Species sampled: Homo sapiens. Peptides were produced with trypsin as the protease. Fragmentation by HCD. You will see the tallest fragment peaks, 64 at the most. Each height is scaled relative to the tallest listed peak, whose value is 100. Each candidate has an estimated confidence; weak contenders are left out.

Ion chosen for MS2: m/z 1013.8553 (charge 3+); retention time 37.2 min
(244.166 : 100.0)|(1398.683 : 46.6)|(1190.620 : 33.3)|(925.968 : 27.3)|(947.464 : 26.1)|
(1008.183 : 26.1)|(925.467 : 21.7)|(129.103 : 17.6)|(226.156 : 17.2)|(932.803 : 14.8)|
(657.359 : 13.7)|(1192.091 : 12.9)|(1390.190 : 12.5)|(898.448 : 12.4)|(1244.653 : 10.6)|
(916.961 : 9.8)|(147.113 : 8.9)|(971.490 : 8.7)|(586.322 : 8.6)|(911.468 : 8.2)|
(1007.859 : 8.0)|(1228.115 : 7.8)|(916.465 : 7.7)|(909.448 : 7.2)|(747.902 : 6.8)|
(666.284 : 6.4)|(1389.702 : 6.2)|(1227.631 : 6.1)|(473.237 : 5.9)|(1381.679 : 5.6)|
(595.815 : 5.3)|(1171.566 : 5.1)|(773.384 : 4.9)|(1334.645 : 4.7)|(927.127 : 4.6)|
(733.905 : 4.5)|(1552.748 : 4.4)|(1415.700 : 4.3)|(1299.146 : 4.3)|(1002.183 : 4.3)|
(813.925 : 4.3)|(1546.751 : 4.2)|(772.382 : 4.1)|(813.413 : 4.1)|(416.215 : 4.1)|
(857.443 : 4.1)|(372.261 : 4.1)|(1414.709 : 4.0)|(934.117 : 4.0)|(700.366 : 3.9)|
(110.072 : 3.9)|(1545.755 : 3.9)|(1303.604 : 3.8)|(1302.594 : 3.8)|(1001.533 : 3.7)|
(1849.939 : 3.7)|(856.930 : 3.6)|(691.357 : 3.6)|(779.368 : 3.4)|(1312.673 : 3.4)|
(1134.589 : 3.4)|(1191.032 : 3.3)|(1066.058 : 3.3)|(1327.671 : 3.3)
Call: KASEGLNSTLKDHIMSHPALHDALNDPK
Match confidence: confident, 99%
Mods: none | Molecular formula: C130H211N39O43S | Error: +6.5 ppm | Intensity explained: 82% | Organism: Homo sapiens | Precursor neutral mass: 3038.544 Da
Peak annotations: 110.072 = imm H; 129.103 = y1-18; 147.113 = y1; 226.156 = y2-18; 244.166 = y2; 416.215 = b4; 473.237 = b5; 586.322 = b6; 595.815 = y11^2; 657.359 = y6; 691.357 = b13^2; 700.366 = b7; 747.902 = b14^2; 772.382 = y7; 773.384 = y14^2; 813.413 = b15^2; 856.930 = b16^2; 898.448 = y16^2; 909.448 = y8; 916.465 = b17-18^2; 916.961 = b17-17^2; 925.467 = b17^2; 925.968 = b17^2 M+1; 947.464 = y17-17^2; 1001.533 = b10; 1007.859 = precursor-18^3; 1008.183 = precursor-17^3; 1066.058 = b20^2; 1134.589 = b21^2; 1190.620 = y11; 1192.091 = b22^2; 1227.631 = b23^2; 1244.653 = b12; 1312.673 = y24^2; 1327.671 = y12; 1389.702 = b26-18^2; 1390.190 = b26-17^2; 1398.683 = b26^2; 1414.709 = y13; 1415.700 = y13 M+1; 1545.755 = y14; 1546.751 = y14 M+1; 1849.939 = b17